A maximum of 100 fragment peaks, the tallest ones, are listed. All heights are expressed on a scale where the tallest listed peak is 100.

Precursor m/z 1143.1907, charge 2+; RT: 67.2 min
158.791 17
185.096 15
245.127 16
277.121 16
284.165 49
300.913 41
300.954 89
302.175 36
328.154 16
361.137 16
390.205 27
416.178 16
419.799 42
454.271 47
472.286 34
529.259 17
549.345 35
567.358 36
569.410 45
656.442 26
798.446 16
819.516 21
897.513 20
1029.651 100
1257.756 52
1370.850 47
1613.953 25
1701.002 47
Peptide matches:
* TTVIGISGSVLLDPIYSPVIIK: strong, 90%
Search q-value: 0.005; From protein: Gamma-glutamyl-gamma-aminobutyrate hydrolase (BTBSAS_10167, A0A1D2KN93); Position in protein: 2-23; Measured neutral mass: 2284.367 Da; Residues the ladder does not order: T1-V3, I4-G5, G8-V10, L12-D13, P14-I15, P18-K22
Matched peaks: b2-H2O 185.096; b3-H2O 284.165; b3 302.175; b5-H2O 454.271; b5 472.286; b6-H2O 567.358; y5 569.410; y6 656.442; b9-H2O 798.446; y7 819.516; b10-H2O 897.513; y9 1029.651; y11 1257.756; y12 1370.850; y15 1613.953; y16 1701.002

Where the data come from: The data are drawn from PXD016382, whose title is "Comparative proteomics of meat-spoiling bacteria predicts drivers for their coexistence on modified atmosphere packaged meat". The sample: material: bacterial cells; medium: meat simulation medium; time: exponential growth phase. The enzyme used for digestion was trypsin. Mass spectrometer: Q Exactive HF-X. Fragmentation method: HCD.